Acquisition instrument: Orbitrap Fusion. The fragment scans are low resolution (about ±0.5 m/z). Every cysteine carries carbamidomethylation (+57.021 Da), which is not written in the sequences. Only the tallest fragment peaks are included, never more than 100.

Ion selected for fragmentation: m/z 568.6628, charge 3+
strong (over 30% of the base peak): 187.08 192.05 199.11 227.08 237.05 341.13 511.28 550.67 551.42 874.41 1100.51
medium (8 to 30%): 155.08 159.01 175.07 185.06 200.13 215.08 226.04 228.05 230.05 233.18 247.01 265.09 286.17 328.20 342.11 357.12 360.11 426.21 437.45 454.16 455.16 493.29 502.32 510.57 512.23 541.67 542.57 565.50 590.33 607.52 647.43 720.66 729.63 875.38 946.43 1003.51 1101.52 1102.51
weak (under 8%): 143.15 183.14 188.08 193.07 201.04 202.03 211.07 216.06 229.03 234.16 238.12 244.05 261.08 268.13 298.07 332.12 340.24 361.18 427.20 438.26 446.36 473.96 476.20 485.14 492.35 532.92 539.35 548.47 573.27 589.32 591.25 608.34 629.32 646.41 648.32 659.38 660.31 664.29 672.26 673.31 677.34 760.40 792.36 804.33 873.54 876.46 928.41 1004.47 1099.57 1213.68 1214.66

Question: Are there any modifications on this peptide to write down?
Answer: The answer is yes: a heavy SILAC label on K10 and a heavy SILAC label on K14.

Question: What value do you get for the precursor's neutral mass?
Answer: 1702.967 Da, calculated as (m/z − 1.00728) × 3.

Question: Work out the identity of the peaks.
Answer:
- 155.08: y(1) +K(+8)
- 286.17: y(2) +M
- 511.28: y(4) +PQ
- 647.43: y(5) +K(+8)
- 760.40: y(6) +L
- 874.41: y(7) +N
- 1003.51: y(8) +E
- 502.32: y(8)++
- 1100.51: y(9) +P
- 550.67: y(9)++
- 1213.68: y(10) +I
- 607.52: y(10)++
- 720.66: y(12)++ +II
- 265.09: b(2) +YT
- 268.13: y(2)-H2O
- 629.32: y(5)-H2O
- 247.01: b(2)-H2O
- 360.11: b(3)-H2O
- 237.05: a(2)
- 493.29: y(4)-H2O or y(8)-H2O++
- 361.18: b(3)-H2O isotope
- 512.23: y(4) isotope
- 648.32: y(5) isotope
- 875.38: y(7) isotope
- 1004.47: y(8) isotope
- 1101.52: y(9) isotope

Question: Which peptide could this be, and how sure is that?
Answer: YTIIIPENLK(+8)PQMK(+8)
Probability correct: 0.99